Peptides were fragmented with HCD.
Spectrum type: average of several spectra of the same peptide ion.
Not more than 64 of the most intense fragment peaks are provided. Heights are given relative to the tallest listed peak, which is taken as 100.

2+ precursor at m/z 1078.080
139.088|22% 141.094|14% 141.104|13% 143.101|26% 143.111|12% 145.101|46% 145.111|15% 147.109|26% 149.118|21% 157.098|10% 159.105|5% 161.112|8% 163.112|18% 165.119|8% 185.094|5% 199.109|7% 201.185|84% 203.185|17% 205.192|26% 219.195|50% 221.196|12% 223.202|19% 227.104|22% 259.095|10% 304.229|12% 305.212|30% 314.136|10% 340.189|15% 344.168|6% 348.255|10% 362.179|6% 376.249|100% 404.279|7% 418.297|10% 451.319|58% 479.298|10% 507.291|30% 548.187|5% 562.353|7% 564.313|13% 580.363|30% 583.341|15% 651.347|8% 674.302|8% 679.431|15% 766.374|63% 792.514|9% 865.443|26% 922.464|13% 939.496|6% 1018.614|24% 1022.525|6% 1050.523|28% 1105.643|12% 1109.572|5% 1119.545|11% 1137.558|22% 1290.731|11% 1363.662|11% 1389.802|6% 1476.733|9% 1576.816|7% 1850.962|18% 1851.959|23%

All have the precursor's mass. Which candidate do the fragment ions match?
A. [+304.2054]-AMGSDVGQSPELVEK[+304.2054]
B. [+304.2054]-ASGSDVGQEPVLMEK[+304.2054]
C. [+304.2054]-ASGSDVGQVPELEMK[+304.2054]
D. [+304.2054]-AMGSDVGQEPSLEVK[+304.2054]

(A)

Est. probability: 0.99
Assigned peaks: int. VG (157.10) | int. SP (185.09) | int. PE-CO (199.11) | int. PE (227.10) | cleaved tag (305.21) | int. SPE (314.14) | int. PEL (340.19) | a(1)+ (348.26) | b(1)+ (376.25) | y(1)+ (451.32) | a(2)+ (479.30) | b(2)+ (507.29) | y(2)-H2O+ (562.35) | b(3)+ (564.31) | y(2)+ (580.36) | b(4)+ (651.35) | y(3)+ (679.43) | b(5)+ (766.37) | y(4)+ (792.51) | b(6)+ (865.44) | b(7)+ (922.46) | y(6)+ (1018.61) | a(8)+ (1022.53) | b(8)+ (1050.52) | y(7)+ (1105.64) | a(9)+ (1109.57) | b(9)-H2O+ (1119.55) | b(9)+ (1137.56) | y(9)+ (1290.73) | b(11)+ (1363.66) | y(10)+ (1389.80) | b(12)+ (1476.73)